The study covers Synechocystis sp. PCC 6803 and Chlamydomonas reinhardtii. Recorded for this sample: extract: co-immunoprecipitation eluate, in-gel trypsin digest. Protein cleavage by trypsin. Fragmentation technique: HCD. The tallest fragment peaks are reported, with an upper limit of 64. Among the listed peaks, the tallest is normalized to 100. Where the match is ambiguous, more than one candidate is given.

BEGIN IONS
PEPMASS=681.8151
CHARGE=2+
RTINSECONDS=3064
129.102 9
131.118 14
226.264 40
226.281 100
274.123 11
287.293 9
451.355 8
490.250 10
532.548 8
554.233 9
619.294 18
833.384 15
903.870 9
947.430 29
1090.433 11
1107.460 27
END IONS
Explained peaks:
490.25	y4+
619.29	y5+ +E
833.38	y7+ +DV
947.43	y8+ +N
1107.46	y9+ +C(+57.02)
554.23	y9++
129.10	y1-H2O+
1090.43	y9-NH3+
Peptide matches:
* AALC(+57.02)NDVEDVEK - 90%
Monoisotopic mass: 1361.6133 Da
Error: +1.7 ppm
Intensity explained: 39%
Bonds covered: 5 of 11
Residues whose order the peaks leave open: A1-L3, D6-V7, D9-K12